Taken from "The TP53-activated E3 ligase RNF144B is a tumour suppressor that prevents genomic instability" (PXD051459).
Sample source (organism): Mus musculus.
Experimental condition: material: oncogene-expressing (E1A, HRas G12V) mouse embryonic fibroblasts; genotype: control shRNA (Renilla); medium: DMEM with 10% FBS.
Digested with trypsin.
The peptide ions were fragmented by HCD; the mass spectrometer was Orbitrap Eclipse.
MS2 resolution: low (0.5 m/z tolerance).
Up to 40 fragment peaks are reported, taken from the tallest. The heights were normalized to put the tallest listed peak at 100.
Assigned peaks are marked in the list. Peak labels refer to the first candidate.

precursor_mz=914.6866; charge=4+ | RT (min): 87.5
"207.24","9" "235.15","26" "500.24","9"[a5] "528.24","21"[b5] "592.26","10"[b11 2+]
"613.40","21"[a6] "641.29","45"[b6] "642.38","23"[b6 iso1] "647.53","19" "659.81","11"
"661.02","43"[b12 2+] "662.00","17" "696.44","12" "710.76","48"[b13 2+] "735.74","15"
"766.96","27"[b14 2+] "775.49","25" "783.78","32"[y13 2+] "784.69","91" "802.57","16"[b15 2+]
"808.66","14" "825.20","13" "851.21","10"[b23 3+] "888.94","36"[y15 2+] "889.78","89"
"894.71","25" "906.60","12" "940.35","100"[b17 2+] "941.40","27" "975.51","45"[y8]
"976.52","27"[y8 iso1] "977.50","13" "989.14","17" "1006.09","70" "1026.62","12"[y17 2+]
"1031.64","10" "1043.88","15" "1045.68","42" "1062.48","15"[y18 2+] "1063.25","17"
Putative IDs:
1) FGGEHIPNSPFHVLAC[Carbamidomethyl]DPLPHVEEPAEMLQMR with an M+1 precursor, tentative, 50%
2) FGGEHIPN[Deamidated]SPFHVLAC[Carbamidomethyl]DPLPHVEEPAEMLQMR, doubtful, 25%
Deamidation and a 13C precursor both add about 1 Da.
Precursor neutral mass: 3654.717 Da (M+1 peak)